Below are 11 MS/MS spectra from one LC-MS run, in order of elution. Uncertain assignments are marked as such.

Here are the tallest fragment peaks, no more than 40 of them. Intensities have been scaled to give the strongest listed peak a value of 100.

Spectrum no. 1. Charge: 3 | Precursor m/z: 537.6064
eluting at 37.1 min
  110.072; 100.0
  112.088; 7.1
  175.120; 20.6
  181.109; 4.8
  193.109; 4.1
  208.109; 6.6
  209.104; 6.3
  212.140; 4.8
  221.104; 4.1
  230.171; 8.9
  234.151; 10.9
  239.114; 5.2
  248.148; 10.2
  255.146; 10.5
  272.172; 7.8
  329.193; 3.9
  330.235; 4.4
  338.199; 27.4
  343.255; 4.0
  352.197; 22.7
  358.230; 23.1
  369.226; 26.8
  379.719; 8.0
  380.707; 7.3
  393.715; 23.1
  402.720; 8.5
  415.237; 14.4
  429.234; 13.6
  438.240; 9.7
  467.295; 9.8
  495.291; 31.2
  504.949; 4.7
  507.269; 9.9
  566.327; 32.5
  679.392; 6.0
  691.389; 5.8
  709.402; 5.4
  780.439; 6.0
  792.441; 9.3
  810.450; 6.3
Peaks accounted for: y1 +R = 175.120, y2 +P = 272.172, y3 +P = 369.226, b1 +[+229.1629]-Q = 358.230, b2 +H = 495.291, b2(2+) = 248.148, b3 +A = 566.327, b4(2+) +H = 352.197, b5(2+) +T = 402.720, b6(2+) +A = 438.240, y2-17 = 255.146, y7-98 = 709.402, y8-98 = 810.450, b5-18(2+) = 393.715, b6-18(2+) = 429.234, a1 = 330.235, a2 = 467.295, prec-98(3+) = 504.949, internal-HA-28 = 181.109, internal-HA = 209.104, internal-HT-18 = 221.104, internal-HT = 239.114, imm(H) = 110.072, imm(R-17) = 112.088, tag ion = 230.171
Likeliest peptide: [+229.1629]-QHAHTALSS[+79.9663]PPR
Reliability: 80%
Alternative assignments: [+229.1629]-QHAHTALS[+79.9663]SPPR (confidence 15%)
Too few site-determining ions to place the modification firmly.

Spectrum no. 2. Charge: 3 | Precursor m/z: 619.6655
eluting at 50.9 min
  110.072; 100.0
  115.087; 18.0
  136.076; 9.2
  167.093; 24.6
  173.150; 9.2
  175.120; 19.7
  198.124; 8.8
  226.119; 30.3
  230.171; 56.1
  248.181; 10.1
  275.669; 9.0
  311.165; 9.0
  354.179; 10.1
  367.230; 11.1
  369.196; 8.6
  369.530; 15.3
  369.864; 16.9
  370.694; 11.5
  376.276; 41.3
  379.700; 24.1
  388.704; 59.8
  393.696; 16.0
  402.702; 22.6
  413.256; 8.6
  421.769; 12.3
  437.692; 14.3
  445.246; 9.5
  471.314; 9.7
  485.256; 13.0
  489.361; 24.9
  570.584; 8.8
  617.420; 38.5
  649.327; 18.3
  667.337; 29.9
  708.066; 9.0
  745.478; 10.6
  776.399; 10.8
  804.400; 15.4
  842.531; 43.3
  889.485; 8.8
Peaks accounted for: y1 +K[+229.1629] = 376.276, y2 +L = 489.361, y3 +Q = 617.420, y4 +Q = 745.478, y5 +P = 842.531, y5(2+) = 421.769, b1 +[+229.1629]-H = 367.230, y5-17(2+) = 413.256, b5-98 = 667.337, b6-98 = 804.400, b6-98(2+) = 402.702, internal-PQ-28 = 198.124, internal-PQ = 226.119, internal-PQQ = 354.179, imm(H) = 110.072, tag ion = 230.171
Likeliest peptide: [+229.1629]-HS[+79.9663]GSSHLPQQLK[+229.1629]
Reliability: 45%
Alternative assignments: [+229.1629]-HSGSS[+79.9663]HLPQQLK[+229.1629] (confidence 30%); [+229.1629]-HSGS[+79.9663]SHLPQQLK[+229.1629] (confidence 25%)
Too few site-determining ions to place the modification firmly.
Protein's organism: Mus musculus

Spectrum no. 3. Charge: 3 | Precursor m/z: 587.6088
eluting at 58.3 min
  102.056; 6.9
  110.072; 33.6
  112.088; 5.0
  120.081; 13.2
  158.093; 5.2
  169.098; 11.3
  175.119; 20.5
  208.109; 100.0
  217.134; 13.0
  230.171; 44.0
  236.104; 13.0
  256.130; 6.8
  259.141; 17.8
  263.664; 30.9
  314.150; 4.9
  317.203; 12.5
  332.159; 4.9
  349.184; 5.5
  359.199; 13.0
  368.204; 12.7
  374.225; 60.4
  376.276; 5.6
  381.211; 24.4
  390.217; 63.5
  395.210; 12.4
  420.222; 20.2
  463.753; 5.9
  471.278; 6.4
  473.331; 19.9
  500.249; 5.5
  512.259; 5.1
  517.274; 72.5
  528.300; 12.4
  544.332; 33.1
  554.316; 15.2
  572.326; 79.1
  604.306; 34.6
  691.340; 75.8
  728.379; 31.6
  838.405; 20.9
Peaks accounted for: y1 +R = 175.119, y3 +SS = 349.184, y4 +A = 420.222, y5 +P = 517.274, y5(2+) = 259.141, y6 +S = 604.306, y7 +S = 691.340, y8 +F = 838.405, b1 +[+229.1629]-S = 317.203, b2 +G = 374.225, b3 +P = 471.278, b4 +T = 572.326, y1-17 = 158.093, y3-17 = 332.159, y5-17 = 500.249, b4-18 = 554.316, b6-98 = 728.379, a4 = 544.332, internal-PA = 169.098, internal-GPT = 256.130, imm(R-17) = 112.088, imm(F) = 120.081, tag ion = 230.171
Likeliest peptide: [+229.1629]-SGPTSS[+79.9663]PFSSPASSR
Reliability: 90%
Alternative assignments: [+229.1629]-SGPTS[+79.9663]SPFSSPASSR (confidence 10%)
Too few site-determining ions to place the modification firmly.
Mods: a TMT 6/10/11-plex tag on the N-terminus and phosphorylation on S6
Elemental formula: C68[13C]4H115N19[15N]O29P

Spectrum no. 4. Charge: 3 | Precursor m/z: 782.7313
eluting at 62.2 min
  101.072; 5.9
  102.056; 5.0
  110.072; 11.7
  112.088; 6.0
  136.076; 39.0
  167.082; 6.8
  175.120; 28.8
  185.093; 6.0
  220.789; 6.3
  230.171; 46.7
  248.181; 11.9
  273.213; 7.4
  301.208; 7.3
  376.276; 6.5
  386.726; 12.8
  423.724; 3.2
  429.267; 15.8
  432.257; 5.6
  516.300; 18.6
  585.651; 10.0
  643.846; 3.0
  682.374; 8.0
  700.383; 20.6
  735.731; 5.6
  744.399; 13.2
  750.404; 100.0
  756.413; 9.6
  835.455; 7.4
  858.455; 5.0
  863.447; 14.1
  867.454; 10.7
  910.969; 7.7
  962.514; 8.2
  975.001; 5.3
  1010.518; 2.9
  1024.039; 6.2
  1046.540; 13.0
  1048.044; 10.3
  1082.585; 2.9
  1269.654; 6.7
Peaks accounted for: y1 +R = 175.120, y4 +GSL = 432.257, y7(2+) +PSR = 386.726, b1 +[+229.1629]-A = 301.208, b2 +Q = 429.267, b3 +S = 516.300, b5 +PS = 700.383, b6 +Y = 863.447, b7 +V = 962.514, y13-98(2+) = 643.846, b5-18 = 682.374, b8-17 = 1046.540, a1 = 273.213, a6 = 835.455, imm(Q) = 101.072, imm(R-17) = 112.088, imm(Y) = 136.076, tag ion = 230.171
Likeliest peptide: [+229.1629]-AQSPSYVTSTGVS[+79.9663]PSRGSLR
Reliability: 65%
Alternative assignments: [+229.1629]-AQSPSYVTS[+79.9663]TGVSPSRGSLR (confidence 15%); [+229.1629]-AQSPSYVTST[+79.9663]GVSPSRGSLR (confidence 5%); [+229.1629]-AQSPSYVT[+79.9663]STGVSPSRGSLR (confidence 5%)
Too few site-determining ions to place the modification firmly.
Protein's organism: Mus musculus

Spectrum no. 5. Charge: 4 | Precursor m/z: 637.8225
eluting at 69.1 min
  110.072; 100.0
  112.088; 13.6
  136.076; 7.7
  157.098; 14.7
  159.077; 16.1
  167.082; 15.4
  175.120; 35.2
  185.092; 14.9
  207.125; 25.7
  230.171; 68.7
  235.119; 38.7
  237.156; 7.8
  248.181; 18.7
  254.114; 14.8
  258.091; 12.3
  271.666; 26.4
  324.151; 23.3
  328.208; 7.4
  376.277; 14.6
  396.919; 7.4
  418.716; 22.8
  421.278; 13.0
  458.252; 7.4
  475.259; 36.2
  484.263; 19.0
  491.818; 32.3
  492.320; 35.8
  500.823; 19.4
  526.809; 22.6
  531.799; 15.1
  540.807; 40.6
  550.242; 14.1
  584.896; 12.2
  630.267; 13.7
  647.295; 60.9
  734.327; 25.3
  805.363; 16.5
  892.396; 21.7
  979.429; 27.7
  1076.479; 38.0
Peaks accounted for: y1 +R = 175.120, y4 +C[+57.0215]SQ = 550.242, y5 +P = 647.295, y5(2+) = 324.151, y6 +S = 734.327, y7 +A = 805.363, y8 +S = 892.396, y9 +S = 979.429, y10 +P = 1076.479, b2(2+) +[+229.1629]-SR = 237.156, b6(2+) = 484.263, b7(2+) +L = 540.807, y5-17 = 630.267, b3-98(2+) = 271.666, b4-98(2+) = 328.208, b5-18(2+) = 418.716, b6-18(2+) = 475.259, b7-98(2+) = 491.818, b7-18(2+) = 531.799, internal-PS-28 = 157.098, internal-GT = 159.077, internal-PS-18 = 167.082, internal-PS = 185.092, internal-PH-28 = 207.125, internal-PH = 235.119, internal-PC[+57.0215] = 258.091, imm(H) = 110.072, imm(R-17) = 112.088, tag ion = 230.171, b7-98(2+) iso1 = 492.320
Likeliest peptide: [+229.1629]-SRS[+79.9663]LTLLPHGTPSSASPC[+57.0215]SQR
Reliability: 80%
Alternative assignments: [+229.1629]-S[+79.9663]RSLTLLPHGTPSSASPC[+57.0215]SQR (confidence 20%)
Too few site-determining ions to place the modification firmly.
Protein's organism: Mus musculus

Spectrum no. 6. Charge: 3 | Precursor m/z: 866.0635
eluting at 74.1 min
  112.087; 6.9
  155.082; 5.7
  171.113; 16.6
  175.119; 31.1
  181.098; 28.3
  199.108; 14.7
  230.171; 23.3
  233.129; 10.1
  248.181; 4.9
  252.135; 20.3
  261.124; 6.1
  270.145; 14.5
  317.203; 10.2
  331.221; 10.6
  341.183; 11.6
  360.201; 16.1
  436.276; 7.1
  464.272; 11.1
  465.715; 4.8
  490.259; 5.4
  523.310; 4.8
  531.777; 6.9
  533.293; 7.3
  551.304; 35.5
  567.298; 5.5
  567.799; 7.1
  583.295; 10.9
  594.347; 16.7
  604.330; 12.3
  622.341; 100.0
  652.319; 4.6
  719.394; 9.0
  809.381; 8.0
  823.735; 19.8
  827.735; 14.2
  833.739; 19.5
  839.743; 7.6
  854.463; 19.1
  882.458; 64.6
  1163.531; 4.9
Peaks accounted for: y1 +R = 175.119, y2 +R = 331.221, b1 +[+229.1629]-S = 317.203, b2 +F = 464.272, b3 +S = 551.304, b4 +A = 622.341, b5 +P = 719.394, b6 +Y = 882.458, b3-18 = 533.293, b4-18 = 604.330, a2 = 436.276, a3 = 523.310, a4 = 594.347, a6 = 854.463, internal-PY-28 = 233.129, internal-PY = 261.124, imm(R-17) = 112.087, tag ion = 230.171
Likeliest peptide: [+229.1629]-SFSAPYPT[+79.9663]AAAGAETC[+57.0215]SSAERR
Reliability: 60%
Alternative assignments: [+229.1629]-SFSAPYPTAAAGAETC[+57.0215]S[+79.9663]SAERR (confidence 10%); [+229.1629]-SFSAPYPTAAAGAETC[+57.0215]SS[+79.9663]AERR (confidence 10%); [+229.1629]-SFSAPYPTAAAGAET[+79.9663]C[+57.0215]SSAERR (confidence 5%)
Too few site-determining ions to place the modification firmly.
Protein's organism: Mus musculus

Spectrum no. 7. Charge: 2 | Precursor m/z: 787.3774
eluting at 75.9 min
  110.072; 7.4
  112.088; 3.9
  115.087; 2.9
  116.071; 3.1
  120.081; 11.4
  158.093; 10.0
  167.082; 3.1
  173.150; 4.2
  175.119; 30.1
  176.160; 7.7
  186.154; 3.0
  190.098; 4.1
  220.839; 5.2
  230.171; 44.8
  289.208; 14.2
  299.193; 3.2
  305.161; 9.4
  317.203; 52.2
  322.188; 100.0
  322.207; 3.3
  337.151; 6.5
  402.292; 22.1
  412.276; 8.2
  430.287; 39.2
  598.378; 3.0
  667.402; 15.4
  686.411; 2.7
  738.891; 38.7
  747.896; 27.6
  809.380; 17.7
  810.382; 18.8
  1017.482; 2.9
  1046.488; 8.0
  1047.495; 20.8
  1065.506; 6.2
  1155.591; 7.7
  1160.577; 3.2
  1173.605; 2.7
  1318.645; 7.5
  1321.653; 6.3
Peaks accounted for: y1 +R = 175.119, y2 +F = 322.188, y7 = 809.380, b1 +[+229.1629]-S = 317.203, b2 +L = 430.287, b4 +PA = 598.378, y1-17 = 158.093, y2-17 = 305.161, y10-98 = 1046.488, b2-18 = 412.276, b5-98 = 667.402, a1 = 289.208, a2 = 402.292, imm(R-17) = 112.088, imm(F) = 120.081, tag ion = 230.171
Likeliest peptide: [+229.1629]-SLPAS[+79.9663]PSTSDFR
Reliability: 99%
Alternative assignments: none found
Mods: a TMT 6/10/11-plex tag on the N-terminus and phosphorylation on S5
Elemental formula: C62[13C]4H106N16[15N]O25P
Protein's organism: Mus musculus

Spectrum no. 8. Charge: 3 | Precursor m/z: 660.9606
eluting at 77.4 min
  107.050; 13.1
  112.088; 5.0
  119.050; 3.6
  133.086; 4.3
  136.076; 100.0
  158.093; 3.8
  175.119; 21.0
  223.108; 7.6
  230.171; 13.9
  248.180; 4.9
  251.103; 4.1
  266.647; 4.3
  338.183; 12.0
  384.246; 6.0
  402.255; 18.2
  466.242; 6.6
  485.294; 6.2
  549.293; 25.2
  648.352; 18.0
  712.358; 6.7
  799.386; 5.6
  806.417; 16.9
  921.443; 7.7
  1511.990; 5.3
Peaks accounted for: y1 +R = 175.119, y2 +Y = 338.183, y3 +Q = 466.242, b2 +[+229.1629]-AT = 402.255, b3 +M[+15.9949] = 549.293, b4 +Y = 712.358, b5 +S = 799.386, y1-17 = 158.093, y5-98 = 648.352, y7-98 = 806.417, y8-98 = 921.443, b2-18 = 384.246, b3-64 = 485.294, internal-YS-28 = 223.108, internal-YS = 251.103, imm(R-17) = 112.088, imm(Y) = 136.076, tag ion = 230.171
Likeliest peptide: [+229.1629]-ATM[+15.9949]YSYDSAS[+79.9663]IQYR
Reliability: 90%
Alternative assignments: [+229.1629]-ATM[+15.9949]YSYDS[+79.9663]ASIQYR (confidence 10%)
Too few site-determining ions to place the modification firmly.
Mods: a TMT 6/10/11-plex tag on the N-terminus, oxidation on M3 and phosphorylation on S10
Elemental formula: C80[13C]4H127N19[15N]O31PS
Protein's organism: Mus musculus

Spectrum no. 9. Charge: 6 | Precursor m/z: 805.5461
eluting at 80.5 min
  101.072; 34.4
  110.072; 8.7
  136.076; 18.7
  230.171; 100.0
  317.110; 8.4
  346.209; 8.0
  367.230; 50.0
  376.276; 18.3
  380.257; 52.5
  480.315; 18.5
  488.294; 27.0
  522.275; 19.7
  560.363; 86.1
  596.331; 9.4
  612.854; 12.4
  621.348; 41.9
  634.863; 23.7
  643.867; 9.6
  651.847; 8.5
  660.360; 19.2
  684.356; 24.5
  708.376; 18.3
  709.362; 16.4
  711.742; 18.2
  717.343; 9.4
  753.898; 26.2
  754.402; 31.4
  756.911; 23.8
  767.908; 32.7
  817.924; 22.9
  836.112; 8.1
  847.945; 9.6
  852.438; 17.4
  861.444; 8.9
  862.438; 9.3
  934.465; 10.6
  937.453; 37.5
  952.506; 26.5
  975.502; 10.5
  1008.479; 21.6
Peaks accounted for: y1 +K[+229.1629] = 376.276, y3 +PS = 560.363, b1 +[+229.1629]-H = 367.230, b2 +L = 480.315, b6 = 952.506, b11(2+) = 753.898, b12(2+) +Q = 817.924, b13(2+) +S = 861.444, b15(2+) +LD = 975.502, y10-98(2+) = 643.867, b4-18(2+) = 346.209, b8-18(2+) = 596.331, b13-18(2+) = 852.438, imm(Q) = 101.072, imm(H) = 110.072, imm(Y) = 136.076, tag ion = 230.171, b11(2+) iso1 = 754.402
Likeliest peptide: [+229.1629]-HLTQQDTRPAEQSLDM[+15.9949]DDK[+229.1629]DYS[+79.9663]EADGLSERTT[+79.9663]PSK[+229.1629]
Reliability: 25%
Alternative assignments: [+229.1629]-HLTQQDTRPAEQSLDM[+15.9949]DDK[+229.1629]DY[+79.9663]SEADGLSERTT[+79.9663]PSK[+229.1629] (confidence 20%); [+229.1629]-HLTQQDTRPAEQSLDM[+15.9949]DDK[+229.1629]DYS[+79.9663]EADGLS[+79.9663]ERTTPSK[+229.1629] (confidence 10%); [+229.1629]-HLTQQDTRPAEQSLDM[+15.9949]DDK[+229.1629]DY[+79.9663]SEADGLS[+79.9663]ERTTPSK[+229.1629] (confidence 5%)
Too few site-determining ions to place the modification firmly.

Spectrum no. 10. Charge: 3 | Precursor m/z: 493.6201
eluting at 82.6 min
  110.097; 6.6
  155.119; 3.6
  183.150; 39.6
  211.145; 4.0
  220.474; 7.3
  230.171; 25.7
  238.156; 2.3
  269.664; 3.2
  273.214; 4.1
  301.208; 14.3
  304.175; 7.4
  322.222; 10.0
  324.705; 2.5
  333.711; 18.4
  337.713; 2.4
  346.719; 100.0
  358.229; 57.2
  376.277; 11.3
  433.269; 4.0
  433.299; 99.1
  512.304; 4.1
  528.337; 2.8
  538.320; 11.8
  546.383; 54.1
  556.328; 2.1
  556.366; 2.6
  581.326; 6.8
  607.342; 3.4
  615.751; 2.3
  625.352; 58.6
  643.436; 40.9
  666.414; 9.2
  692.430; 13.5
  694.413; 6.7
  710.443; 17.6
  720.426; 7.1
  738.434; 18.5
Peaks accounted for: y1 +K[+229.1629] = 376.277, y2 +G = 433.299, y3 +L = 546.383, y4 +P = 643.436, y4(2+) = 322.222, b1 +[+229.1629]-A = 301.208, b2 +G = 358.229, b4 +PT = 556.328, b4-18 = 538.320, b5-98 = 625.352, b6-98 = 738.434, a1 = 273.214, a4 = 528.337, internal-LP-28 = 183.150, internal-LP = 211.145, tag ion = 230.171
Likeliest peptide: [+229.1629]-AGPTS[+79.9663]LPLGK[+229.1629]
Reliability: 70%
Alternative assignments: [+229.1629]-AGPT[+79.9663]SLPLGK[+229.1629] (confidence 30%)
Too few site-determining ions to place the modification firmly.
Protein's organism: Mus musculus

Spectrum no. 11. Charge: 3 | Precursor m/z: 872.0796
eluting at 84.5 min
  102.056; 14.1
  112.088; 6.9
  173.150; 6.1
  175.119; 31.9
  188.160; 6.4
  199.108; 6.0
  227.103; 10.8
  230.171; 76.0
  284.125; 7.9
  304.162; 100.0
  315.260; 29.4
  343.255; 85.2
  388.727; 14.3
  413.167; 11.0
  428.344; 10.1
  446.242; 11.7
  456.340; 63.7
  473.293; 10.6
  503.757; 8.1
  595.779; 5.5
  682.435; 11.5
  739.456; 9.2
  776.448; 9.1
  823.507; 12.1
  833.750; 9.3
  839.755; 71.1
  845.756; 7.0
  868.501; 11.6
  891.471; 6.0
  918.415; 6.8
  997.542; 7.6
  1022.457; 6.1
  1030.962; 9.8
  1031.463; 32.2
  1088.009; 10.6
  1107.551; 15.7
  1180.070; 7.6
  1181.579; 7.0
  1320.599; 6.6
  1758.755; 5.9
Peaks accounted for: y1 +R = 175.119, y2 +E = 304.162, y4 +K[+229.1629]D = 776.448, y4(2+) = 388.727, y5 +D = 891.471, y5(2+) = 446.242, y6(2+) +D = 503.757, b1 +[+229.1629]-L = 343.255, b2 +L = 456.340, b4 +PE = 682.435, b5 +G = 739.456, b6 +E = 868.501, b7 +E = 997.542, y8-98(2+) = 595.779, y16-98(2+) = 1030.962, a1 = 315.260, a2 = 428.344, internal-PE-28 = 199.108, internal-PE = 227.103, internal-PEG = 284.125, internal-PEGE = 413.167, internal-DK[+229.1629] = 473.293, imm(E) = 102.056, imm(R-17) = 112.088, tag ion = 230.171
Likeliest peptide: [+229.1629]-LLPEGEETVES[+79.9663]DDDK[+229.1629]DER
Reliability: 95%
Alternative assignments: [+229.1629]-LLPEGEET[+79.9663]VESDDDK[+229.1629]DER (confidence 5%)
Too few site-determining ions to place the modification firmly.
Mods: a TMT 6/10/11-plex tag on the N-terminus, phosphorylation on S11 and a TMT 6/10/11-plex tag on K15
Elemental formula: C100[13C]8H175N24[15N]2O46P
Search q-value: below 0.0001
Protein's organism: Mus musculus

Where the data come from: Source species: Mus musculus. Sample details: method: TMT labelled, phosphopeptide enrichment, LC-MS/MS. Digestion of the proteins employed trypsin. Peptide fragmentation: HCD.